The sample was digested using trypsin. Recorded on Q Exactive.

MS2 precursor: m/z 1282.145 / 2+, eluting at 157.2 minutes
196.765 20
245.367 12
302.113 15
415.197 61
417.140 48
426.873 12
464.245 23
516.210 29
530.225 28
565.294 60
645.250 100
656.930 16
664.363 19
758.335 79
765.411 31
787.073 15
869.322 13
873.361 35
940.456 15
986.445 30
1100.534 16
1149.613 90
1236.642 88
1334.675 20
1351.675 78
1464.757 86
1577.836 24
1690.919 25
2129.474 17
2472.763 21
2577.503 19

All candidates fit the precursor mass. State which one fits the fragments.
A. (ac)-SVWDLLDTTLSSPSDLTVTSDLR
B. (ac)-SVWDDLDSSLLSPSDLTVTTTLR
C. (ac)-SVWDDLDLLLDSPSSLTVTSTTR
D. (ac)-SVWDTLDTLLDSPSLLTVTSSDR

Answer: C, (ac)-SVWDDLDLLLDSPSSLTVTSTTR. Counting the matched b and y ions gives 2 for A, 6 for B, 16 for C and 2 for D.

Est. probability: 0.99
Labelled peaks: 302.113 internal WD, 415.197 b(3), 417.140 internal WDD, 464.245 y(4), 516.210 internal VWDD, 530.225 b(4), 565.294 y(5), 645.250 b(5), 664.363 y(6), 758.335 b(6), 765.411 y(7), 873.361 b(7), 986.445 b(8), 1149.613 y(11), 1236.642 y(12), 1351.675 y(13), 1464.757 y(14), 1577.836 y(15), 1690.919 y(16)